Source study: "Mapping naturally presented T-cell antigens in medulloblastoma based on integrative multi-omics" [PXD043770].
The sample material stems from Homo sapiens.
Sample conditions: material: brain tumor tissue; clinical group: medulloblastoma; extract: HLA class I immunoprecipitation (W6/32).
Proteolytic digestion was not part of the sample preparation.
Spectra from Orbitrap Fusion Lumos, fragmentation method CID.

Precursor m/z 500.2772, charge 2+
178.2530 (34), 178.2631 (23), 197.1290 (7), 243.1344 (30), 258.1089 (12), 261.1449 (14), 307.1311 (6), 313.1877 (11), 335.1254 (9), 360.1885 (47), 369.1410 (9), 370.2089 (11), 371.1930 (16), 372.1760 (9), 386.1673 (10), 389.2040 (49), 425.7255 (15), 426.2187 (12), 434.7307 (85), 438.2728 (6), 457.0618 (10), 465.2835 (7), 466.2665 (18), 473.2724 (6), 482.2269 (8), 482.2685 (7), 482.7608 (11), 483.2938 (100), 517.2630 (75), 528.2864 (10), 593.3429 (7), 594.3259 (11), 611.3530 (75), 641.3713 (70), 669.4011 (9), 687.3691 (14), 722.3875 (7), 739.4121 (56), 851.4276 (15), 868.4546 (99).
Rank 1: QLAGLQQEL - 0.99
Theoretical neutral mass: 998.5397 Da | Bond coverage: 6 of 8 | From protein: SUN domain-containing protein 2 (SUN2, Q9UH99) | Organism: Homo sapiens | Neutral mass: 998.540 Da | Residues the ladder does not order: Q1-A3
Fragment assignments: {"243.13": "y_2-18", "258.11": "internal QE", "261.14": "y_2", "313.19": "b_3", "370.21": "b_4", "371.19": "y_3-18", "372.18": "y_3-17", "386.17": "internal QQE", "389.20": "y_3", "465.28": "b_5-18", "466.27": "b_5-17", "483.29": "b_5", "517.26": "y_4", "593.34": "b_6-18", "594.33": "b_6-17", "611.35": "b_6", "687.37": "y_6", "722.39": "b_7-17", "739.41": "b_7", "851.43": "b_8-17", "868.45": "b_8"}
Apparently also in the isolation window: ALM[Oxidation]PVLNQV (2+, m/z 500.78): y_3 360.19, y_4 473.27, b_5 528.29, b_6 641.37